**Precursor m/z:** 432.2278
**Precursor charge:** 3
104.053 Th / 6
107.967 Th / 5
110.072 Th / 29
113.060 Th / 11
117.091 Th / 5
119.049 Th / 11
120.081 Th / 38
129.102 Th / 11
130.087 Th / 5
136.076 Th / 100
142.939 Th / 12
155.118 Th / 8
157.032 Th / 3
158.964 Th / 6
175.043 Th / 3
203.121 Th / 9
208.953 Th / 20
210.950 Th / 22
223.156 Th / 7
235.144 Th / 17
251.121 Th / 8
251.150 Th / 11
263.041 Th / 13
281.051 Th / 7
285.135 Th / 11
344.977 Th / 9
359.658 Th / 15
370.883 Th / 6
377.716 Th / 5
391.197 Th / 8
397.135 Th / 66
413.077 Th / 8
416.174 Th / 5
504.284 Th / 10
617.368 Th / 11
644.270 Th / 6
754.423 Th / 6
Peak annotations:
391.20  y3
504.28  y4
617.37  y5
754.42  y6
377.72  y6++
129.10  y1-H2O
130.09  y1-NH3
235.14  a2
223.16  int HL-CO
251.15  int HL
285.14  int FH
416.17  int MFH
104.05  M immonium
110.07  H immonium
120.08  F immonium
136.08  Y immonium
Possible identities:
  YVMFHLIN[Ammonia-loss]FK	40%
  none of these	60%
Precursor neutral mass: 1293.662 Da

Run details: The sample was sourced from Rattus norvegicus. Experimental condition: method: nanoLC-MS/MS, data-dependent acquisition, label-free. enzyme=trypsin.